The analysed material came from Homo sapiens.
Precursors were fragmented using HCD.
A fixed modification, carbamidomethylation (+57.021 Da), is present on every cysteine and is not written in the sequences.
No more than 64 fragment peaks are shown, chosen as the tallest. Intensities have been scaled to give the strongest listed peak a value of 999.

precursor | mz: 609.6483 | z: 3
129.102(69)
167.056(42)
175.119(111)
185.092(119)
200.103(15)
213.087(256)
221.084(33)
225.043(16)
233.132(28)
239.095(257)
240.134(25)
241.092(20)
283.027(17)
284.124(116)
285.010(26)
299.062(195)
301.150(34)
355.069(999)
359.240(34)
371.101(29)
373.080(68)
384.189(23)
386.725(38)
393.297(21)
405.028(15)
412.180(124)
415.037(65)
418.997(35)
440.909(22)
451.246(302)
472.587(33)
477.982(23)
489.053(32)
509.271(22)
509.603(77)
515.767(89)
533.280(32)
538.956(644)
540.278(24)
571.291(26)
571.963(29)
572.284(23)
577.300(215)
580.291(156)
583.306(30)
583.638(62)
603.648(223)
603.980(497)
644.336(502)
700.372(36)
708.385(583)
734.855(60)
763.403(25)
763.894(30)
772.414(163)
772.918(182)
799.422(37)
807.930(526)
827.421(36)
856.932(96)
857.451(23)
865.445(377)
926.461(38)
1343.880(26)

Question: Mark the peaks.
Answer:
mz,ion
538.956,y_13 3+
708.385,y_11 2+
807.930,y_13 2+
644.336,y_10 2+
603.980,parent-NH3 3+
865.445,y_14 2+
451.246,y_7 2+
213.087,b_2
603.648,parent-H2O 3+
577.300,y_14 3+
772.918,y_12 2+ isotope
772.414,y_12 2+
580.291,y_9 2+
412.180,b_4
185.092,a_2
284.124,b_3
175.119,y_1
856.932,y_14-NH3 2+
515.767,y_8 2+
734.855,b_12 2+
926.461,b_8
386.725,y_6 2+
799.422,y_13-NH3 2+
359.240,y_3
763.894,y_12-NH3 2+
763.403,y_12-H2O 2+
540.278,b_5
384.189,a_4
200.103,internal AQ

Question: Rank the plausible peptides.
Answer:
1) PDAQKKEEERQEALR (firm)